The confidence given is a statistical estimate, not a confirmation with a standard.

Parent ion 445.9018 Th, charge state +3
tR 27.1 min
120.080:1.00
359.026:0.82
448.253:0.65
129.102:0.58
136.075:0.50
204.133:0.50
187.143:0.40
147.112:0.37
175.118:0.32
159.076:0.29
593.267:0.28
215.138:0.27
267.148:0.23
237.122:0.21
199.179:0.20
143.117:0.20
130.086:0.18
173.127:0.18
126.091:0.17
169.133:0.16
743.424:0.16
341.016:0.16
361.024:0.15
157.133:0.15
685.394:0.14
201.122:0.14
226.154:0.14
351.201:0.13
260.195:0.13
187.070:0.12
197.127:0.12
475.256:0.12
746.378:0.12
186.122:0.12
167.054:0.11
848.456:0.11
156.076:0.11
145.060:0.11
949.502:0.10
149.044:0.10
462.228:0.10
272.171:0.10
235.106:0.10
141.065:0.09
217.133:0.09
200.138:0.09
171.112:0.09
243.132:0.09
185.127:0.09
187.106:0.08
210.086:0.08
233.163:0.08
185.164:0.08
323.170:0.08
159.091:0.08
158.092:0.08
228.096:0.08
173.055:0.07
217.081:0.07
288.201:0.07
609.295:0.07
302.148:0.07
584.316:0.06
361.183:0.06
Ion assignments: y1+ +K (147.112); y2+ +G (204.133); y6+ (685.394); y7+ +Y (848.456); y8+ +T (949.502); y8++ (475.256); b2+ +DG (173.055); y1-H2O+ (129.102); y1-NH3+ (130.086); y2-H2O+ (186.122); y2-NH3+ (187.106); a2+ (145.060); immonium Y (136.075)
Shortlist:
  DGTLTYLRPDGK (prob. 0.99)
Modifications: none | Monoisotopic mass: 1334.6830 Da | Mass error: +0.4 ppm | Share of listed intensity explained: 25% | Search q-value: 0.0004 | Residues the ladder does not order: D1-G2, T3-L4, L7-D10

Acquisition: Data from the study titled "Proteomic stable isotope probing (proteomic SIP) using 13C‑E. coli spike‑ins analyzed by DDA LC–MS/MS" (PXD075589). Experimental condition: organism: mouse gut microbiome with Escherichia coli spike-in; material: feces peptides spiked with E. coli peptides; treatment: 13C-labeled E. coli peptide spike-in; dose: 50 atom% 13C. Proteolytic enzyme: trypsin. Peptides were fragmented with HCD and the spectra were recorded on Orbitrap Fusion.